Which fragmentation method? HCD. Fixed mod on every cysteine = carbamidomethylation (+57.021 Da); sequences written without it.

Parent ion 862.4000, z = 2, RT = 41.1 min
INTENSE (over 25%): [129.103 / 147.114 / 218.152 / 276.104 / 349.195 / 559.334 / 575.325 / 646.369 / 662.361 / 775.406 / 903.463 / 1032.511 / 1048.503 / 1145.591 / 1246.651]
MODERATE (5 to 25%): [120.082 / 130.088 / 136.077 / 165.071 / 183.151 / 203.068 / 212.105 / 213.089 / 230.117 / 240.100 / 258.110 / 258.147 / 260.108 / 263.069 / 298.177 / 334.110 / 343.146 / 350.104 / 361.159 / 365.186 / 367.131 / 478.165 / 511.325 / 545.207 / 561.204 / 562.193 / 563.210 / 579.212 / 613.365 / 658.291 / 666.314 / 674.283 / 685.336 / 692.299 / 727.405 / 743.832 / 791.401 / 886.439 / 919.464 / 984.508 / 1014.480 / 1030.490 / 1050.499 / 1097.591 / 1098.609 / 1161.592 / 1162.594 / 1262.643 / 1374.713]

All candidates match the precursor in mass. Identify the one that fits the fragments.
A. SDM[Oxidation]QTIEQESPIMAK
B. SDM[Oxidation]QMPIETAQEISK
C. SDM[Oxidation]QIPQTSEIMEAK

A: SDM[Oxidation]QTIEQESPIMAK.

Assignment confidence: 99%
Ion assignments: 129.103 y1-H2O+; 130.088 y1-NH3+; 147.114 y1+; 203.068 b2+; 212.105 int(QT-H2O); 218.152 y2+; 230.117 int(QT); 240.100 int(EQ-H2O); 258.110 int(EQ); 276.104 int(M[Oxidation]Q); 298.177 int(SPI); 349.195 y3+; 350.104 b3+; 478.165 b4+; 559.334 y5+; 561.204 b5-H2O+; 562.193 b5-NH3+; 579.212 b5+; 646.369 y6+; 674.283 b6-H2O+; 692.299 b6+; 775.406 y7+; 886.439 y8-NH3+; 903.463 y8+; 1032.511 y9+; 1145.591 y10+; 1246.651 y11+; 1374.713 y12+